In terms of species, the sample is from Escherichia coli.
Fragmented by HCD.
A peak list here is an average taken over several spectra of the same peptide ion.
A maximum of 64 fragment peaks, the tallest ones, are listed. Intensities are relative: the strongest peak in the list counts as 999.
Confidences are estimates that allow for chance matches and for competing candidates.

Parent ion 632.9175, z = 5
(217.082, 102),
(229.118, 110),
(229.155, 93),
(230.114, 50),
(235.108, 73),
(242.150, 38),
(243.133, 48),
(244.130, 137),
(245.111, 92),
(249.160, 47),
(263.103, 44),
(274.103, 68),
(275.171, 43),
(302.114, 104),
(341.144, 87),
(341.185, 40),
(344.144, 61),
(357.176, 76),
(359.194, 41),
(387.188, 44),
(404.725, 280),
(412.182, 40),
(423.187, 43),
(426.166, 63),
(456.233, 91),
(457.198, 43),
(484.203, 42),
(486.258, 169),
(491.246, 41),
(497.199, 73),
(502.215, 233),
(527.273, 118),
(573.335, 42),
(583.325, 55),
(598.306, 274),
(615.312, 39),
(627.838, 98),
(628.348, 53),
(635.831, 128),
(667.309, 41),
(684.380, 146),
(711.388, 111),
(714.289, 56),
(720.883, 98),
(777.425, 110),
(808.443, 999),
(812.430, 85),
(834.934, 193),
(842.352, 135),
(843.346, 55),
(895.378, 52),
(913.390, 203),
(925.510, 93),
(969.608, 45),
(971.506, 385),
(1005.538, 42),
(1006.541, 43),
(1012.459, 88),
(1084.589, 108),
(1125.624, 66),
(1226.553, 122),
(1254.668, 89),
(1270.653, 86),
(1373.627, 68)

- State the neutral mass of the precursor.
  Take the m/z, subtract 1.00728, multiply what remains by 5, and you get 3159.551 Da.

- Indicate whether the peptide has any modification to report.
  The answer is no.

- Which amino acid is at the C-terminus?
  It is arginine (R).

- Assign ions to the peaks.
  456.233  y4+
527.273  y5+ +A
598.306  y6+ +A
711.388  y7+ +I
808.443  y8+ +P
404.725  y8++
971.506  y9+ +Y
486.258  y9++
1084.589  y10+ +I
1270.653  y12+ +GE
635.831  y12++
720.883  y14++ +GL
777.425  y15++ +L
217.082  b2+ +TD
274.103  b3+ +G
387.188  b4+ +L
502.215  b5+ +D
714.289  b7+ +PD
842.352  b8+ +Q
913.390  b9+ +A
1012.459  b10+ +V
1226.553  b12+ +VD
1373.627  b13+ +F
484.203  b5-H2O+
895.378  b9-H2O+
359.194  a4+
229.118  internal-LD
230.114  internal-AAS
235.108  internal-YA
242.150  internal-ALG
243.133  internal-EI
263.103  internal-DF
341.144  internal-PDQ
357.176  internal-GLGE
412.182  internal-PDQA
426.166  internal-DFY
497.199  internal-DFYA
843.346  b8+ 13C

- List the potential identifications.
  TDGLDPDQAVVDFYALGLGEIYPIAASHGR
Reliability: confident, 99%
Next best: none close